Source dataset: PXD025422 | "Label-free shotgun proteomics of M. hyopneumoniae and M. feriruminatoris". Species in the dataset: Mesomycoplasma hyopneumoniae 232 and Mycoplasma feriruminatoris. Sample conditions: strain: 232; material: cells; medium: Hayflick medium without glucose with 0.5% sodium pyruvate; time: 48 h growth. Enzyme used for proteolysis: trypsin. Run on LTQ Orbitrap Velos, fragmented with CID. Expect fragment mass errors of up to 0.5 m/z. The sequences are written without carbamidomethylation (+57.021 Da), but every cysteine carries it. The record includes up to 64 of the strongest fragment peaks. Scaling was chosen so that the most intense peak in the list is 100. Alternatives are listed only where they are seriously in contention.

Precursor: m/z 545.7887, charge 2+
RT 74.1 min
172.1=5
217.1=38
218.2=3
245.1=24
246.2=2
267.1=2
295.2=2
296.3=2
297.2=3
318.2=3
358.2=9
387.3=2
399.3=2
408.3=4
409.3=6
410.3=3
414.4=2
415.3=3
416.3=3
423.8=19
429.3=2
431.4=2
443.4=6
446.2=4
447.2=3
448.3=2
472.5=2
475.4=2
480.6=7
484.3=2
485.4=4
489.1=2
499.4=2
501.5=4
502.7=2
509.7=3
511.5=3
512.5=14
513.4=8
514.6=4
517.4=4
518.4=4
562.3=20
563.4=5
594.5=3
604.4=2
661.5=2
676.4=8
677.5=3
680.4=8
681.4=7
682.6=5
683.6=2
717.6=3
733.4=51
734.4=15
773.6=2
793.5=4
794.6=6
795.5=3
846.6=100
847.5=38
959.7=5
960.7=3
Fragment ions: 217.1 a(2), 245.1 b(2), 318.2 y(3), 358.2 b(3), 387.3 a(4), 415.3 b(4), 423.8 y(8)^2, 562.3 y(5), 563.4 y(5) M+1, 676.4 y(6), 677.5 y(6) M+1, 733.4 y(7), 734.4 y(7) M+1, 773.6 b(7), 846.6 y(8), 847.5 y(8) M+1, 959.7 y(9), 960.7 y(9) M+1
Call: MILGNPFGNK
Confidence: 99%
Close rivals: nothing close
Molecular formula: C49H79N13O13S | Error: -1.1 ppm | Matched intensity: 67% | Bonds covered: 6 of 9 | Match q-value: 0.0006 | Source protein: Rho termination factor-like N-terminal domain-containing protein (mhp359, Q600U5) | Measured neutral mass: 1089.563 Da | Order not fixed by the main ion series: P6-F7, G8-K10